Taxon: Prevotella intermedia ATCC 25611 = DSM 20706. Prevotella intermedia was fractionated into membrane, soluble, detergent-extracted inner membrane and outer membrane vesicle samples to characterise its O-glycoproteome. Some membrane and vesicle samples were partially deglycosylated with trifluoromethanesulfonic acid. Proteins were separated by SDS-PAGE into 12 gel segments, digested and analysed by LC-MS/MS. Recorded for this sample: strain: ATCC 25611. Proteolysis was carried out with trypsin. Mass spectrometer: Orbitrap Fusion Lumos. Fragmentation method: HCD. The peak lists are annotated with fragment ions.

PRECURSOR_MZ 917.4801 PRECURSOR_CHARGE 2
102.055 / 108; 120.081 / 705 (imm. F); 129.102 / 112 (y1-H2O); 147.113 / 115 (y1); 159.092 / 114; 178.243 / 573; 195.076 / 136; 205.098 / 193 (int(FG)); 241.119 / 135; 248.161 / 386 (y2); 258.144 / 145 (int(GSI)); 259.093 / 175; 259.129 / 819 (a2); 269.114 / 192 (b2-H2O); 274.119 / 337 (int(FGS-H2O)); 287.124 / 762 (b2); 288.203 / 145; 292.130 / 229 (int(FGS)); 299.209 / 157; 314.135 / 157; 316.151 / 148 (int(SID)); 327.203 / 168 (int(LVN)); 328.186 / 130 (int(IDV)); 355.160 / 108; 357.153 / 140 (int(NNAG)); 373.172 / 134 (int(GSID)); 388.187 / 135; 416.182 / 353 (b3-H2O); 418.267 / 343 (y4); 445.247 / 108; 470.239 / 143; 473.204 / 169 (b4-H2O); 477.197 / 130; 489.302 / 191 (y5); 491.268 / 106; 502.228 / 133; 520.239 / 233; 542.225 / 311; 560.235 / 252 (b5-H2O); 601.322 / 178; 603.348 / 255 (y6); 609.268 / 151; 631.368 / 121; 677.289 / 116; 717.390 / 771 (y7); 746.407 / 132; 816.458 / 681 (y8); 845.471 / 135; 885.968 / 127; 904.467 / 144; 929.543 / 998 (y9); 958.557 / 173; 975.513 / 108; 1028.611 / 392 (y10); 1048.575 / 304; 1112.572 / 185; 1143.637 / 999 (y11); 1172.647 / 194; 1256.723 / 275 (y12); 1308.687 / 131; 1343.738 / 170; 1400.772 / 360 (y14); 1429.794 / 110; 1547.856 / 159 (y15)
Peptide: E(+14.02)E(+14.02)FGSIDVLVNNAGITK [probable]
Formula: C81H132N20O28; Bond coverage: 13 of 16; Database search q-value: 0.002; Protein: 3-oxoacyl-[acyl-carrier-protein] reductase (fabG, A0A2M8M3H7); Residues: 80-96; Neutral mass: 1832.946 Da; Order taken from the database: G4-S5, G14-I15